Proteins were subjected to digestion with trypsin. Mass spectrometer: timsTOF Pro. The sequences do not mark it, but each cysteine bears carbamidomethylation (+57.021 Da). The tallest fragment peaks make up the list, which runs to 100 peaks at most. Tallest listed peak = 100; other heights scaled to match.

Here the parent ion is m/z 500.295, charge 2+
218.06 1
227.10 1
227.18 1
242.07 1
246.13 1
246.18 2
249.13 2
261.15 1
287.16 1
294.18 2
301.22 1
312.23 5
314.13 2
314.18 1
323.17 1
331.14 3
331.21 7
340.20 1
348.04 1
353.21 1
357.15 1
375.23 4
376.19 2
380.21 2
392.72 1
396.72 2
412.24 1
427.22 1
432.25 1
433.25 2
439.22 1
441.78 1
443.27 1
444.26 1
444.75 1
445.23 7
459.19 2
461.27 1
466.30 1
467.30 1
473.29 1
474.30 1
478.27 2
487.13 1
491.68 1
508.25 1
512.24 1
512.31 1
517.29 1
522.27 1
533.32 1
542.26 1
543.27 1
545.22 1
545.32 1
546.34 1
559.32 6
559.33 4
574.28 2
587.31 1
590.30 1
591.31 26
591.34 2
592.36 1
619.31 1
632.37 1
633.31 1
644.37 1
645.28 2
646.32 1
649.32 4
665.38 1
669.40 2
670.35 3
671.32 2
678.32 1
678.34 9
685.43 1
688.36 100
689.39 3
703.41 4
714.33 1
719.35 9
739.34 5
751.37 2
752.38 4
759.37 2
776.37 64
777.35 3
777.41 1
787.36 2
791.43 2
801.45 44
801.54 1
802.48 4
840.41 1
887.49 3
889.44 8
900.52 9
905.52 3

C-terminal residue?
Arginine, i.e. R.

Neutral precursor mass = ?
In daltons, 998.575, from (m/z − 1.00728) × 2.

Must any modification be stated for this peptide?
No modification to report.

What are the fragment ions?
688.36 [y6], 801.45 [y7], 591.31 [y5], 900.52 [y8], 312.23 [b3], 375.23 [y3], 670.35 [y6-H2O], 314.13 [PSE internal], 574.28 [y5-NH3], 427.22 [LPSE internal]

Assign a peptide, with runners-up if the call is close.
VVLPSELSR (confidence 98%)